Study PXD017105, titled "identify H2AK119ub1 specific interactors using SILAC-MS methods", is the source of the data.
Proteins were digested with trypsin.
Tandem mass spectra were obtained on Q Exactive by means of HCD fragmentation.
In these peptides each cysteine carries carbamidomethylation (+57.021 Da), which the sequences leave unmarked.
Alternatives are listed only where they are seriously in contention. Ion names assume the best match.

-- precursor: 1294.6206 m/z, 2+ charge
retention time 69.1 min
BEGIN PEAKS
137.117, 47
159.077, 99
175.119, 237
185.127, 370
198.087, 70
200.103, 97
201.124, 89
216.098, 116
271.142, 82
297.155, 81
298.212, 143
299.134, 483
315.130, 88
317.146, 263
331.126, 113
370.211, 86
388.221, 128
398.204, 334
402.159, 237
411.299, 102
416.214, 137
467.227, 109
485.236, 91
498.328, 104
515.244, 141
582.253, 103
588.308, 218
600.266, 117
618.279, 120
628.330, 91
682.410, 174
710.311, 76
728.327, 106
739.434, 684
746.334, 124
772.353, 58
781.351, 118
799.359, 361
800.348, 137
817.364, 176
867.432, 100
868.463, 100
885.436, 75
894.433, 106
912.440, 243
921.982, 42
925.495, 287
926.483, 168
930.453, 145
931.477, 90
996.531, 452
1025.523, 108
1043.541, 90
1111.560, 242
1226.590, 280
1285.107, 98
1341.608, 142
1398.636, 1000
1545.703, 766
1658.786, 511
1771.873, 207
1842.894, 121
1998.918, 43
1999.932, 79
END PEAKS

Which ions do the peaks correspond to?
185.127  y1
298.212  y2
411.299  y3
498.328  y4
682.410  y6
739.434  y7
925.495  y9
996.531  y10
1111.560  y11
1226.590  y12
1341.608  y13
1398.636  y14
1545.703  y15
1658.786  y16
1771.873  y17
1842.894  y18
159.077  b2
216.098  b3
317.146  b4
416.214  b5
618.279  b7
746.334  b8
817.364  b9
930.453  b10
1043.541  b11
198.087  b3-18
299.134  b4-18
398.204  b5-18
485.236  b6-18
600.266  b7-18
728.327  b8-18
799.359  b9-18
800.348  b9-17
912.440  b10-18
1025.523  b11-18
388.221  a5
200.103  internal QA
201.124  internal TV
315.130  internal DQA
331.126  internal SDQ
402.159  internal SDQA

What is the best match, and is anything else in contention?
TGGTVSDQALLFGDDDAGEGPSSLIR(+10.01) (prob. 99%)

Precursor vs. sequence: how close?
The computed m/z is 1294.6211; the error is therefore -0.4 ppm.

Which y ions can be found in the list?
y1, y2, y3, y4, y6, y7, y9, y10, y11, y12, y13, y14, y15, y16, y17 and y18.

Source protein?
ATP-dependent RNA helicase DDX24 (DDX24, Q9GZR7), residues 321 to 346.